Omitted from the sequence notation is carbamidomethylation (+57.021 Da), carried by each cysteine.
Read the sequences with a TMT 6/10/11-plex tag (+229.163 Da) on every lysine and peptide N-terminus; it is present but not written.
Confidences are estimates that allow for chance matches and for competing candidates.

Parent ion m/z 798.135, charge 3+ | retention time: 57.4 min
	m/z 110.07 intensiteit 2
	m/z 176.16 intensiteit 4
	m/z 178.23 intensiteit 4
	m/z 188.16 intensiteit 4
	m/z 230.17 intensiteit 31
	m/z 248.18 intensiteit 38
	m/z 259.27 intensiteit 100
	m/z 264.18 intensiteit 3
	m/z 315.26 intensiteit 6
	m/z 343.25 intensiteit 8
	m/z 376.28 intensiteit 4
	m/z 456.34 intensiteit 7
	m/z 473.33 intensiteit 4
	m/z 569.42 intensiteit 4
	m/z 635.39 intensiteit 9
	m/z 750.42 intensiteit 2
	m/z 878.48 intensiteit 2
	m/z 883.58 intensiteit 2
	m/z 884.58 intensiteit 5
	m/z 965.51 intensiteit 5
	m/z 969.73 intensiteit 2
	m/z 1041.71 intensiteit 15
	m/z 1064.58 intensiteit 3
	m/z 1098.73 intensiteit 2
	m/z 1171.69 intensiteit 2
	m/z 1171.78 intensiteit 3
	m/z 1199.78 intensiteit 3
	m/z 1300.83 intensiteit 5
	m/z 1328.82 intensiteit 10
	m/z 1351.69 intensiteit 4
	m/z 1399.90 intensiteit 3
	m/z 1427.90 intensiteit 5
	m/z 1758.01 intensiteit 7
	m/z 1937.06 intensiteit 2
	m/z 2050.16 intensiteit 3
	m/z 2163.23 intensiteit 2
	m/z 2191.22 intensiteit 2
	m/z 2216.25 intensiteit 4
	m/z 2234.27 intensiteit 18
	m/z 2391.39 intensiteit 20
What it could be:
* LLLKDGTEVSQDKTSA, 99%
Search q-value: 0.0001
Protein: ATP-dependent Clp protease ATP-binding subunit ClpX (clpX, P50866)
Position in protein: 405-420
Protein's organism: Bacillus subtilis
Measured neutral mass: 2391.383 Da
Order not shown by the fragments: K4-D5, K13-A16
Ion assignments:
- y4+, 635.39
- y5+, 750.42
- y6+, 878.48
- y7+, 965.51
- y8+, 1064.58
- y11+, 1351.69
- y14+, 1937.06
- y15+, 2050.16
- b1+, 343.25
- b2+, 456.34
- b3+, 569.42
- b5+, 1041.71
- b6+, 1098.73
- b7+, 1199.78
- b8+, 1328.82
- b12+, 1758.01
- a1+, 315.26
- a7+, 1171.78
- a8+, 1300.83
- tag ion, 230.17

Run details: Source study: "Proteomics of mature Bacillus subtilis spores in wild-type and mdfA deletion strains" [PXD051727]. In terms of species, the sample is from Bacillus subtilis PY79. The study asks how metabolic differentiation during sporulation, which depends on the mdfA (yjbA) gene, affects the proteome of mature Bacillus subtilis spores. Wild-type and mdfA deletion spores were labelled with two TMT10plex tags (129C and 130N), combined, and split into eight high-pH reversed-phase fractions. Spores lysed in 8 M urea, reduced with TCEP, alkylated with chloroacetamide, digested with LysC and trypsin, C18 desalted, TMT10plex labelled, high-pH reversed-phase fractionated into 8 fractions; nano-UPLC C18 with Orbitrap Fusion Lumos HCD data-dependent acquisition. Experimental condition: strain: PY79; material: mature spores; extract: high pH reversed-phase peptide fraction; fraction: 5. Digestion of the proteins employed trypsin.